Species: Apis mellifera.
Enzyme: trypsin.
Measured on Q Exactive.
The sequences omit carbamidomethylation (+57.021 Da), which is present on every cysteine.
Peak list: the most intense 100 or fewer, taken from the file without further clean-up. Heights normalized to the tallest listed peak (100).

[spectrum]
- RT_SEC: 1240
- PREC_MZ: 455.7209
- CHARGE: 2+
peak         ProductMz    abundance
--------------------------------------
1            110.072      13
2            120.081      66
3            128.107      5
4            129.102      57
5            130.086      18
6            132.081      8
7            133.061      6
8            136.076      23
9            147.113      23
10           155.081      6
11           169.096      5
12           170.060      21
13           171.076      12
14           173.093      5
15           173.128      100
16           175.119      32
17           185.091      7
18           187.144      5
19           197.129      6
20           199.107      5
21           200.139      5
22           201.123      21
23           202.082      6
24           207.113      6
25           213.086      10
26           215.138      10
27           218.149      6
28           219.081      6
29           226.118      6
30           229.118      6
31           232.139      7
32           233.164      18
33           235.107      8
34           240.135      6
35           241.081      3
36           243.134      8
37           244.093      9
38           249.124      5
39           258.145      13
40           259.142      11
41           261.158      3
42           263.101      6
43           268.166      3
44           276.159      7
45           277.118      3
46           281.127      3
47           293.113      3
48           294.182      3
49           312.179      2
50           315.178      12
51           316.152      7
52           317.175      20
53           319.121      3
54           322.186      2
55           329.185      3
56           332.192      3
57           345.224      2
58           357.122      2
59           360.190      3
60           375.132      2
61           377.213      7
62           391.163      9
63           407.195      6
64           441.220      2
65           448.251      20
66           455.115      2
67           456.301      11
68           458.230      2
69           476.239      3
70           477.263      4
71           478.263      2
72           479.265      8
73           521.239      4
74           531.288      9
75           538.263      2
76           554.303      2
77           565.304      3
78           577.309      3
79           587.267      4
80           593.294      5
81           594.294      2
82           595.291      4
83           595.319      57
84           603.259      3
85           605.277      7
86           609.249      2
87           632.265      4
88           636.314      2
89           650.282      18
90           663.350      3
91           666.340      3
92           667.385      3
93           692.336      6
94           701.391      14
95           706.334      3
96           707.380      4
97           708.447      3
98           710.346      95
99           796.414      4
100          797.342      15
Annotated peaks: y1 +K (147.113); y2 +E (276.159); y3 +M (407.195); y4 +N (521.239); y5 +E (650.282); y6 +F (797.342); b2 +LF (261.158); y1-H2O (129.102); y1-NH3 (130.086); y2-H2O (258.145); y5-H2O (632.265); a2 (233.164); imm. F (120.081)
Proposed peptides:
  LFENMEK	firm
PTMs: none
Calculated mass: 909.4266 Da
Share of listed intensity explained: 24%
Source protein: Uncharacterized protein LOC100577198 isoform X1 (LOC100577198, A0A7M7MQ11)
Observed mass: 909.427 Da